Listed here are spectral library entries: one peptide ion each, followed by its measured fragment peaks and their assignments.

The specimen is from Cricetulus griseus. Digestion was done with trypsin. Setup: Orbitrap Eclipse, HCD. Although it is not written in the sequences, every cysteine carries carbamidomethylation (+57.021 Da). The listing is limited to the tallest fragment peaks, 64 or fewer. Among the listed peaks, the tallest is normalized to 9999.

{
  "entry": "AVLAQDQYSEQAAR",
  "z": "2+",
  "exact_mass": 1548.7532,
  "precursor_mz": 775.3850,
  "x": [138.055, 143.118, 157.134, 171.113, 175.119, 181.624, 183.077, 185.129, 200.103, 204.087, 239.176, 242.150, 244.093, 244.166, 246.156, 284.197, 312.192, 313.188, 315.130, 317.194, 327.239, 333.193, 355.125, 355.235, 372.153, 384.225, 428.216, 433.245, 443.188, 445.252, 483.293, 518.189, 556.275, 560.292, 561.294, 574.296, 580.754, 589.266, 598.271, 598.321, 606.251, 616.270, 625.279, 633.790, 661.327, 681.820, 690.332, 757.412, 766.873, 806.381, 824.390, 935.423, 952.449, 1049.464, 1050.451, 1067.476, 1177.522, 1178.510, 1195.534, 1231.533, 1249.546, 1266.570, 1362.627, 1379.654],
  "I": [256, 2683, 585, 5307, 1457, 523, 404, 926, 1105, 250, 1023, 382, 882, 420, 1042, 6313, 483, 1083, 865, 1507, 664, 272, 602, 2131, 360, 329, 936, 332, 330, 1803, 482, 278, 333, 540, 792, 1391, 348, 1150, 829, 413, 247, 466, 534, 607, 5561, 523, 933, 326, 260, 247, 5463, 1321, 4443, 280, 660, 9999, 491, 1688, 7533, 429, 583, 6879, 244, 1874],
  "ion": ["", "a2", "int. LA-28", "b2", "y1", "", "", "int. LA", "int. AQ", "", "", "", "int. QD", "", "y2", "b3", "", "int. LAQ", "int. AQD", "y3", "a4", "", "", "b4", "int. QDQ", "", "int. LAQD", "", "int. AQDQ", "y4", "b5", "", "", "", "", "y5", "", "y10-18^2", "y10^2", "b6", "", "", "y11-17^2", "y11^2", "y6", "y12-17^2", "y12^2", "", "p-17^2", "y7-18", "y7", "y8-17", "y8", "y9-18", "y9-17", "y9", "y10-18", "y10-17", "y10", "", "y11-17", "y11", "y12-17", "y12"]
}
Est. probability: 0.99

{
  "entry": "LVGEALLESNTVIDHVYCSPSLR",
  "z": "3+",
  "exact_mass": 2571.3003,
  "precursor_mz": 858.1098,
  "x": [175.119, 181.624, 185.129, 185.165, 187.072, 213.160, 244.166, 258.109, 270.182, 286.104, 286.140, 343.198, 357.178, 371.194, 371.230, 385.173, 399.225, 425.240, 434.135, 442.267, 456.282, 470.262, 472.289, 484.278, 500.260, 519.225, 538.326, 555.351, 559.322, 559.777, 583.346, 673.831, 719.353, 773.888, 830.910, 831.413, 874.427, 882.415, 929.943, 938.948, 981.484, 986.984, 995.490, 999.511, 1052.032, 1079.047, 1087.550, 1108.559, 1118.543, 1127.604, 1152.574, 1168.642, 1171.575, 1172.074, 1180.582, 1181.084, 1184.633, 1230.617, 1233.570, 1312.690, 1346.652, 1445.719, 1546.768, 1747.845],
  "I": [1374, 638, 499, 6708, 920, 3222, 1012, 2700, 1186, 677, 931, 591, 803, 1771, 543, 601, 894, 675, 461, 898, 500, 1488, 818, 1165, 916, 459, 670, 856, 862, 503, 1332, 587, 1100, 600, 674, 1031, 4077, 3374, 1229, 6884, 1579, 709, 7953, 3103, 4231, 568, 4238, 510, 2189, 581, 856, 1738, 727, 1252, 6186, 9999, 935, 635, 2358, 475, 2663, 777, 454, 574],
  "ion": ["y1", "", "int. AL", "a2", "int. GE", "b2", "", "int. GEA", "b3", "", "int. VGE", "", "int. VGEA", "int. GEAL", "a4", "", "b4", "", "", "a5", "", "b5", "y4", "", "", "", "", "a6", "y5", "y9^2", "b6", "y11^2", "y6", "y13^2", "y14^2", "y14^2 13C", "y15^2", "y7", "y16-18^2", "y16^2", "y8", "y17-17^2", "y17^2", "", "y18^2", "y19-17^2", "y19^2", "", "y9", "b11", "", "", "y21-18^2", "y21-17^2", "y21^2", "y21^2 13C", "", "", "y10", "", "y11", "y12", "y13", "y15"]
}
Est. probability: 0.99

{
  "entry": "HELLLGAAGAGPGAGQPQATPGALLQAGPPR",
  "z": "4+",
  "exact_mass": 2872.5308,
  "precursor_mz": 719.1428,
  "x": [175.119, 181.627, 186.088, 212.103, 226.119, 233.165, 242.150, 244.093, 283.141, 297.156, 339.203, 367.715, 369.226, 380.194, 398.205, 403.233, 411.199, 426.247, 431.744, 467.262, 468.221, 493.278, 495.773, 497.284, 538.816, 572.811, 589.340, 606.363, 608.324, 625.343, 663.384, 691.864, 692.368, 707.349, 734.421, 736.405, 737.413, 738.426, 764.372, 793.378, 805.458, 808.396, 824.391, 851.511, 862.480, 865.419, 895.430, 923.459, 933.516, 940.446, 942.510, 971.020, 979.570, 990.539, 1022.528, 1027.476, 1076.623, 1080.522, 1081.527, 1174.545, 1177.670, 1248.709, 1400.729, 1473.819],
  "I": [660, 548, 500, 502, 2663, 1423, 539, 713, 680, 1036, 703, 1700, 2949, 1067, 1434, 2375, 1771, 3210, 3305, 1252, 829, 802, 756, 2585, 3447, 547, 492, 1094, 592, 3276, 1468, 688, 763, 737, 3693, 551, 2583, 2575, 583, 622, 2068, 1173, 488, 1248, 2917, 736, 593, 939, 3403, 717, 2485, 990, 915, 3906, 644, 879, 9999, 569, 619, 505, 1193, 1057, 1750, 1398],
  "ion": ["y1", "", "int. GQ", "int. GPG", "int. QP", "", "int. LQ", "", "int. GQP", "int. PQA", "int. PGAL", "b7^2", "y3", "b3", "int. PQAT", "b8^2", "int. GQPQ", "y4", "b9^2", "b10^2", "", "b4", "b11^2", "y5", "y11^2", "b13^2", "y12^2", "b5", "b14^2", "y6", "b6", "b16-18^2", "b16-18^2 13C", "", "b7", "", "y15^2", "y7", "", "", "b8", "", "", "y8", "b9", "", "", "", "b10", "", "y20^2", "y21^2", "y10", "b11", "", "", "y11", "", "", "", "y12", "y13", "b16", "y15"]
}
Est. probability: 0.99